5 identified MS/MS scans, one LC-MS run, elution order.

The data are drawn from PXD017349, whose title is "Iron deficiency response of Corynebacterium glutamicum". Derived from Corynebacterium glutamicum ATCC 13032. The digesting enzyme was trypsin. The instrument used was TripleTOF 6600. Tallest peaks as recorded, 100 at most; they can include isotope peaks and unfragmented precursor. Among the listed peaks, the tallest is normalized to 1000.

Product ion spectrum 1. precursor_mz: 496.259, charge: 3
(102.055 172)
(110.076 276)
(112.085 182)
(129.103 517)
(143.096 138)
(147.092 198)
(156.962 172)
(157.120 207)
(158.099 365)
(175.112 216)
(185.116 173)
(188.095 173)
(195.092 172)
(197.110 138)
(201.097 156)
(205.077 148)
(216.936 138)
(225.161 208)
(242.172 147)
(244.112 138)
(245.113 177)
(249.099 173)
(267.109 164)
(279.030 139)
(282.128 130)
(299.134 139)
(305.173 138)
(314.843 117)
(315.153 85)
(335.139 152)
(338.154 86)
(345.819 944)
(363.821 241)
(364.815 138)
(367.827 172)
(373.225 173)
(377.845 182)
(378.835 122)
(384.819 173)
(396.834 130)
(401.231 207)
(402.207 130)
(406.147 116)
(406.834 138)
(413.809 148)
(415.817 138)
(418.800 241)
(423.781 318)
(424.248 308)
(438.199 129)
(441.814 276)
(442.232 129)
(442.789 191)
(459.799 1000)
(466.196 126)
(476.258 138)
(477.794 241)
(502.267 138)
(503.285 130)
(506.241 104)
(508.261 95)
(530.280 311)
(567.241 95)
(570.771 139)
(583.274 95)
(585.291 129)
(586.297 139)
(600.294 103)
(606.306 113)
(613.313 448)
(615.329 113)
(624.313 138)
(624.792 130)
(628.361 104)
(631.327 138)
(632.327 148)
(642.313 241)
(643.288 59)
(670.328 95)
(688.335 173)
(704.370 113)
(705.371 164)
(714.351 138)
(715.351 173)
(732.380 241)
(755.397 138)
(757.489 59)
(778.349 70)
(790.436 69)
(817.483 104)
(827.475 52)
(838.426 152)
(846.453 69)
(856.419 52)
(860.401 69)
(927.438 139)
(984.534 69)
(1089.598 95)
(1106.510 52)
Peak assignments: y4 at 442.232, y6 +AE at 642.313, y7 +L at 755.397, b3 +RLM at 401.231, b4 +E at 530.280, b5 +T at 631.327, b6 +T at 732.380, y1-H2O at 129.103, y6-H2O at 624.313, y8-H2O at 838.426, y11-H2O 2+ at 600.294, b5-H2O at 613.313, b6-H2O at 714.351, b6-NH3 at 715.351, b10-NH3 2+ at 583.274, a6 at 704.370, imm(E) at 102.055
Potential peptides:
* RLMETTLAEHTGK (confidence 90%)
Modifications: none
Elemental formula: C62H107N19O21S

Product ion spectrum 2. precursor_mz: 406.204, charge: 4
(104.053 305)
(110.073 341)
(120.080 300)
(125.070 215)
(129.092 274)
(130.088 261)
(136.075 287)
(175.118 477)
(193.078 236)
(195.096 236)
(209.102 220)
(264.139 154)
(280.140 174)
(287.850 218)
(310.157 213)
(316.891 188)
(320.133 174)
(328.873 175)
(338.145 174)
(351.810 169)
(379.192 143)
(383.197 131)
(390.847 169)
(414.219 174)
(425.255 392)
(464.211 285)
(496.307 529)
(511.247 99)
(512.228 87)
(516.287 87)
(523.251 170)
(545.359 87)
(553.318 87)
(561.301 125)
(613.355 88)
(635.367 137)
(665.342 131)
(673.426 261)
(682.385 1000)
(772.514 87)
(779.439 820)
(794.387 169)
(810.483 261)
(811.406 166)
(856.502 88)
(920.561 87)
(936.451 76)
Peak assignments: y1 +R at 175.118, y3 +HL at 425.255, y4 +A at 496.307, y5 +W at 682.385, y6 +P at 779.439, b5 at 512.228, y5-NH3 at 665.342, parent 2+ at 811.406, int. HAA at 280.140, imm(M) at 104.053, imm(H) at 110.073
Potential peptides:
* MTHAAETTPWAHLR (confidence 90%)
Modifications: none
Elemental formula: C71H108N22O20S

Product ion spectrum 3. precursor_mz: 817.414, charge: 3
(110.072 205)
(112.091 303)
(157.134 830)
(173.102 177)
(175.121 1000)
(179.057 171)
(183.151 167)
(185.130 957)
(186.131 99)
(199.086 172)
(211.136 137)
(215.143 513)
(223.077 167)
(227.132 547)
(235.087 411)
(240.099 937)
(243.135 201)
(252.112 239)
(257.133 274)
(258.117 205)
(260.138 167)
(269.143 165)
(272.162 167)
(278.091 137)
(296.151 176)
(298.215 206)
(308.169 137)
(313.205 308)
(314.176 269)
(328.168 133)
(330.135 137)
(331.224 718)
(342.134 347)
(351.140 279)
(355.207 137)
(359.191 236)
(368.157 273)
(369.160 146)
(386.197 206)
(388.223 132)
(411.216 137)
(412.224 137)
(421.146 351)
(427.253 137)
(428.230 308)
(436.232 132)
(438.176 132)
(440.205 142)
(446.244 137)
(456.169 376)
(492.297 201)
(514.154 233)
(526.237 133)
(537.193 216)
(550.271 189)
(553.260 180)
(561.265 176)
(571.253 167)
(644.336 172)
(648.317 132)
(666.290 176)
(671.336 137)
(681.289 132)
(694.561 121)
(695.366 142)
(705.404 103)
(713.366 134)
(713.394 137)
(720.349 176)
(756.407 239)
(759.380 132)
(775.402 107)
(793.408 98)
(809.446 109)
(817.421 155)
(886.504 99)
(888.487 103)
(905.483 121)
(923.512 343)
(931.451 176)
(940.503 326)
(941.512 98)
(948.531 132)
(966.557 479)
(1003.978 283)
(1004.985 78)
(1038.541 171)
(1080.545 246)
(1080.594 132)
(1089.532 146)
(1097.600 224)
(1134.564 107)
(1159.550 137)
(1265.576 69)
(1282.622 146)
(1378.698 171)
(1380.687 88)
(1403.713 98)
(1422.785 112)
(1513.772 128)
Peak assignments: y1 +R at 175.121, y2 +R at 331.224, y3 +D at 446.244, y4 +D at 561.265, y7 +LLV at 886.504, y9 +NP at 1097.600, y11 2+ +ED at 671.336, b2 +AL at 185.130, b3 +L at 298.215, b4 +E at 427.253, y3-H2O at 428.230, y6-NH3 at 756.407, y9-NH3 at 1080.594, y17-NH3 2+ at 1003.978, b7-H2O at 793.408, a2 at 157.134, int. NPED at 456.169, b2 M+1 at 186.131
Potential peptides:
* ALLEQQQSNPEDNPLLVDDRR (confidence 99%)
Modifications: none
Elemental formula: C102H168N32O38

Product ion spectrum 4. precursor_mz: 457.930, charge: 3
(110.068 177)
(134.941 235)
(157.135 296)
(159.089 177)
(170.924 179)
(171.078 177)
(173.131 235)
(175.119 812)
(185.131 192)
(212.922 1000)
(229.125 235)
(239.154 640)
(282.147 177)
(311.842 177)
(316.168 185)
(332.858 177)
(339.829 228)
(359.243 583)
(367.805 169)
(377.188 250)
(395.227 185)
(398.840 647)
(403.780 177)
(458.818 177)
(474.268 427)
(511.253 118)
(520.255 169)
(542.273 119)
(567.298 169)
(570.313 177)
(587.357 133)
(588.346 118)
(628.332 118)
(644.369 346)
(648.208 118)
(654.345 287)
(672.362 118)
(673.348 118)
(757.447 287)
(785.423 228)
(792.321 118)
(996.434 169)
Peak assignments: y1 +R at 175.119, y3 +AL at 359.243, y4 +D at 474.268, y5 +L at 587.357, b6 at 672.362, b7 +I at 785.423, y4-NH3 2+ at 229.125, y5-NH3 at 570.313, b2-NH3 at 239.154, b5-H2O at 567.298, b6-H2O at 654.345, a7 at 757.447
Potential peptides:
* VRPMTSILDALR (confidence 90%)
Modifications: none
Elemental formula: C59H106N18O17S

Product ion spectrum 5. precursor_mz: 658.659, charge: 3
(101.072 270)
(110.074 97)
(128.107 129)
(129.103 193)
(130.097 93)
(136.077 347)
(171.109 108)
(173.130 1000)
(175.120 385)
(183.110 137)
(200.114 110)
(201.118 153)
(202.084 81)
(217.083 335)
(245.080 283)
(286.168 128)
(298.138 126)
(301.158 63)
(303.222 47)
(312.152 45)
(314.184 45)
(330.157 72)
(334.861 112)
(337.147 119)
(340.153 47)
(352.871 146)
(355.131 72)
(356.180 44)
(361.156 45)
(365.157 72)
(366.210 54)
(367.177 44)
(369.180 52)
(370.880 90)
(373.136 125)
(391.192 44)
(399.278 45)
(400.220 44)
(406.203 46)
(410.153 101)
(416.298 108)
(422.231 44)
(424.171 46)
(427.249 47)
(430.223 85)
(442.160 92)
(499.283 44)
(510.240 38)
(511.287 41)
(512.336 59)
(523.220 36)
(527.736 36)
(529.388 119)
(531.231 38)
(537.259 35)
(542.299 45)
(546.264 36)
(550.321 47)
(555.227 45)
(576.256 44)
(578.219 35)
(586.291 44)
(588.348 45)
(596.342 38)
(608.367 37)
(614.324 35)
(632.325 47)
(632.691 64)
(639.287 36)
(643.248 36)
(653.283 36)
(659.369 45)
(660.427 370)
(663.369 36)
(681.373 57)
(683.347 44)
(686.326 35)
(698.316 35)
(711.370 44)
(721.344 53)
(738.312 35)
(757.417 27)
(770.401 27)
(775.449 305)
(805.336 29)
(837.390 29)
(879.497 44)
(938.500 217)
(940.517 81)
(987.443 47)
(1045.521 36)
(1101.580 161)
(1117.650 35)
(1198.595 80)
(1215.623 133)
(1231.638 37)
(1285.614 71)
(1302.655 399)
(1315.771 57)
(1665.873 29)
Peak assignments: y1 +R at 175.120, y3 +LK at 416.298, y4 +L at 529.388, y5 +M at 660.427, y6 +D at 775.449, y7 +Y at 938.500, y8 +Y at 1101.580, y9 +N at 1215.623, y10 +S at 1302.655, y3-NH3 at 399.278, y9-NH3 at 1198.595, y10-NH3 at 1285.614, b2-H2O at 183.110, b3-H2O at 298.138, a2 at 173.130, int. SN at 202.084, int. DE-CO at 217.083, int. DE at 245.080, int. DEQ at 373.136, int. YYD at 442.160, int. YDML at 523.220, imm(Q) at 101.072, imm(Y) at 136.077
Potential peptides:
* TVDEQVSNYYDMLLKR (confidence 98%)
Modifications: none
Elemental formula: C86H136N22O29S